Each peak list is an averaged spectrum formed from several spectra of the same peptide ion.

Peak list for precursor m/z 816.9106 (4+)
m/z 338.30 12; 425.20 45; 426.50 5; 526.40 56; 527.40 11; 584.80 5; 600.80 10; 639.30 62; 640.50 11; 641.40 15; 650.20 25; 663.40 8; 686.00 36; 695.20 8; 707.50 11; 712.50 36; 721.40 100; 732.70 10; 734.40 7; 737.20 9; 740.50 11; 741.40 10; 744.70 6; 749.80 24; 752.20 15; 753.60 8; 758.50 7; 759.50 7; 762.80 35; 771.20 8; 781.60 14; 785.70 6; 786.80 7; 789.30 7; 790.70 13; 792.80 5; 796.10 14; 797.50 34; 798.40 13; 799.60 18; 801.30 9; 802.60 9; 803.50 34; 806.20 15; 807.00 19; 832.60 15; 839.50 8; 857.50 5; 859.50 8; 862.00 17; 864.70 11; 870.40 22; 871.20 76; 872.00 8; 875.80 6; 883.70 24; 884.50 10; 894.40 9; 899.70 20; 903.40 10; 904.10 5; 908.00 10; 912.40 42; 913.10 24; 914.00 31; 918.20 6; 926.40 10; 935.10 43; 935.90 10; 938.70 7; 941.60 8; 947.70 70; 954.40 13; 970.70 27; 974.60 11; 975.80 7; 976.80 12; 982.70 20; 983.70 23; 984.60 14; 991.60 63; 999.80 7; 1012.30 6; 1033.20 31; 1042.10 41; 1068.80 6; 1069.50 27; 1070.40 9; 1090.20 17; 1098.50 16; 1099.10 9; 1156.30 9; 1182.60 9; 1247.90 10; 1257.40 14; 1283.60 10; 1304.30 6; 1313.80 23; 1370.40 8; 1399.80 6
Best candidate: GFC(+57.02)HLSIGQEAVAAGIEGAITLDDSIITSYR
Posterior probability: 99%
PTMs: carbamidomethylation on C3
Elemental formula: C142H226N38O48S
Calculated mass: 3263.6132 Da
Share of listed intensity explained: 51%
Species: Schizosaccharomyces pombe
Residues the ladder does not order: G1-E10, I16-E17, Y30-R31
Explained peaks:
y2 338.30
y3 425.20
y4 526.40
y4 M+1 527.40
b11(2+) 600.80
y5 639.30
b13(2+) 686.00
b14(2+) 721.40
b15(2+) 749.80
y14(2+) 762.80
b16-H2O(2+) or b7-H2O 797.50
y7 839.50
b17(2+) 871.20
b18(2+) 899.70
y17(2+) 912.40
b19(2+) 935.10
y8 954.40
y19(2+) 983.70
b20(2+) 991.60
y20(2+) 1033.20
b21(2+) 1042.10
y21(2+) 1068.80
y9 1069.50
y9 M+1 1070.40
b22(2+) 1098.50
b23(2+) 1156.30
y10 1182.60
b25(2+) 1257.40
y11 1283.60
b26(2+) 1313.80

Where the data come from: Organism(s): Schizosaccharomyces pombe. The spectra were recorded with CID fragmentation. Fragments were measured at unit resolution, so match them within 0.5 m/z.